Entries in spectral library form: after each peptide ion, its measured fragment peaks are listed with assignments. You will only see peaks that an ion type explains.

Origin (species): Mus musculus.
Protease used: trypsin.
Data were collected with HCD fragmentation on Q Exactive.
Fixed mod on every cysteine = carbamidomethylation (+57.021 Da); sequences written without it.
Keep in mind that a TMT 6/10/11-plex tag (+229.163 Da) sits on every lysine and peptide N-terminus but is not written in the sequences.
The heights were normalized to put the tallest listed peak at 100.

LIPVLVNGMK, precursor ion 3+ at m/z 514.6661
104.053 <5> <M immonium>
144.076 <3> <int NG-CO>
169.133 <2> <int PV-CO>
172.071 <7> <int NG>
185.164 <6> <int VL-CO>
197.128 <3> <int PV>
213.159 <2> <int VL>
214.118 <4> <int VN>
230.170 <36> <cleaved tag>
271.139 <3> <int VNG>
303.111 <1> <int NGM>
310.211 <2> <int IPV>
315.259 <10> <a1>
343.253 <39> <b1>
359.247 <2> <y1-NH3>
376.275 <51> <y1>
428.342 <9> <a2>
456.337 <100> <b2>
507.315 <14> <y2>
553.390 <10> <b3>
564.336 <30> <y3>
624.463 <15> <a4>
652.458 <74> <b4>
661.352 <16> <y4-NH3>
678.379 <29> <y4>
737.547 <7> <a5>
760.420 <7> <y5-NH3>
765.541 <33> <b5>
777.448 <5> <y5>
864.606 <1> <b6>
Estimated probability: 0.99

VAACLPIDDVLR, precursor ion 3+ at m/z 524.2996
133.043 <53> <C(cam) immonium>
158.092 <9> <y1-NH3>
175.119 <60> <y1>
183.149 <65> <int LP-CO>
211.144 <15> <int LP>
230.170 <100> <cleaved tag>
271.176 <13> <y2-NH3>
288.202 <8> <y2>
301.243 <15> <a1>
326.170 <13> <int PID>
329.238 <32> <b1>
330.129 <10> <int DDV>
344.144 <6> <int IDD>
387.271 <48> <y3>
400.275 <63> <b2>
414.234 <5> <y7²⁺>
441.197 <26> <int PIDD>
443.317 <10> <a3>
471.312 <99> <b3>
502.297 <37> <y4>
603.348 <51> <a4>
617.324 <55> <y5>
631.342 <96> <b4>
716.432 <8> <a5>
730.407 <38> <y6>
744.427 <17> <b5>
827.460 <89> <y7>
Estimated probability: 0.99

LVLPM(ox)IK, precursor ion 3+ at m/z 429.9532
230.170 <67> <cleaved tag>
245.095 <15> <int PM(ox)>
315.259 <15> <a1>
335.228 <7> <y4-CH4SO²⁺>
343.254 <59> <b1>
367.227 <5> <y4²⁺>
376.275 <67> <y1>
414.327 <13> <a2>
442.322 <100> <b2>
471.348 <5> <y2-H2O>
489.359 <52> <y2>
527.411 <7> <a3>
555.406 <85> <b3>
572.396 <23> <y3-CH4SO>
636.393 <6> <y3>
669.449 <9> <y4-CH4SO>
Estimated probability: 0.99

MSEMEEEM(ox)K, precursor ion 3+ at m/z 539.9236
102.055 <50> <E immonium>
104.053 <19> <M immonium>
230.170 <87> <cleaved tag>
361.210 <7> <b1>
376.275 <100> <y1>
448.242 <11> <b2>
459.313 <17> <y2-CH4SO>
523.309 <10> <y2>
549.290 <13> <a3>
577.284 <53> <b3>
588.356 <12> <y3-CH4SO>
708.326 <20> <b4>
809.372 <7> <a5>
837.366 <13> <b5>
Estimated probability: 0.99